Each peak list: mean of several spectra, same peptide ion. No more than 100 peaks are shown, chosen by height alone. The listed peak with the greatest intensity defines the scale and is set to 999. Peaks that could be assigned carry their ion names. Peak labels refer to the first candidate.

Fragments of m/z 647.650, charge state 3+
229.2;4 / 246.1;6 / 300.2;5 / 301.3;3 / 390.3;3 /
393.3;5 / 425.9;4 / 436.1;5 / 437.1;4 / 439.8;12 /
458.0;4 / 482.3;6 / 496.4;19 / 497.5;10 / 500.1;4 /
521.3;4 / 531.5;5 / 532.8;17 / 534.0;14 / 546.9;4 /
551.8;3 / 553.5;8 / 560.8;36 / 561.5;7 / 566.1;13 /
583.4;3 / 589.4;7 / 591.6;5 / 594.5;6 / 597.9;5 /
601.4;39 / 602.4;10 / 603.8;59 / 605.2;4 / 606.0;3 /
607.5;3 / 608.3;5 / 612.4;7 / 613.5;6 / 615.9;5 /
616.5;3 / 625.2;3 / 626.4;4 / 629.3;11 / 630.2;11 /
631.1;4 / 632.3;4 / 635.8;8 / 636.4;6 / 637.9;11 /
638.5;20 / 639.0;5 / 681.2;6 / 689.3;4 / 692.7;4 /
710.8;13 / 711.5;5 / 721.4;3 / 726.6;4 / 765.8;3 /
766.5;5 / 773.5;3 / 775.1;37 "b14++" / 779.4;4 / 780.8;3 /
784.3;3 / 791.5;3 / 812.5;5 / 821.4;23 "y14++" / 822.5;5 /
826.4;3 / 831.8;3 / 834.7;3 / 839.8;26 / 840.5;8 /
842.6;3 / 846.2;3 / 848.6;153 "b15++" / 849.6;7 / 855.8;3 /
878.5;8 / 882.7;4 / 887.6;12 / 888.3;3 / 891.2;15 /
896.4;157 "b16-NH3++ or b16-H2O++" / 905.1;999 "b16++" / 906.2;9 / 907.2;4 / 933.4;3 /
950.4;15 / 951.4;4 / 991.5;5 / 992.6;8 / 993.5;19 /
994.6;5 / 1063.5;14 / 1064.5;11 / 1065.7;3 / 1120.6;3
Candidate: LGEHNINVLEGDEQFIN 90%
Formula: C84H129N23O30
Intensity explained: 65%
Bond coverage: 4 of 16

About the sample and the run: The sample is from Rattus norvegicus. The fragmentation method was CID. Fragment m/z values are accurate only to about 0.5.